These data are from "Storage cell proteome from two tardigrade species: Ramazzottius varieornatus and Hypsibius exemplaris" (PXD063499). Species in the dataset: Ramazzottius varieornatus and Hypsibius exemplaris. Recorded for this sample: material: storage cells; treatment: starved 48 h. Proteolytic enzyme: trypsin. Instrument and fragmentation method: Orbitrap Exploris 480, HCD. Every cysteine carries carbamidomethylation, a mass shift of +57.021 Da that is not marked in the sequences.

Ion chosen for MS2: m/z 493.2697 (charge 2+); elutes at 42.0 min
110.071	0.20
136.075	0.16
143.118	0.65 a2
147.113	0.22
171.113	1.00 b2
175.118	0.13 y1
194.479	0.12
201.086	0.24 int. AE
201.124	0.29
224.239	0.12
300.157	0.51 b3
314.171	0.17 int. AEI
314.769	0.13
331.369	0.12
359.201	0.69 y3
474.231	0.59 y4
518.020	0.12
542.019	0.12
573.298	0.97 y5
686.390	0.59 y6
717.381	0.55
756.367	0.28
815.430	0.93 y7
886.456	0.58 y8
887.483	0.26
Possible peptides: {"VAEIVDSPR": 0.99}
PTMs: none; Formula: C42H72N12O15; Precursor mass error: +0.8 ppm; Share of listed intensity explained: 72%; Bond coverage: 7 of 8; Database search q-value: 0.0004; Protein's organism: Hypsibius exemplaris; Stretches of unproven order: S7-P8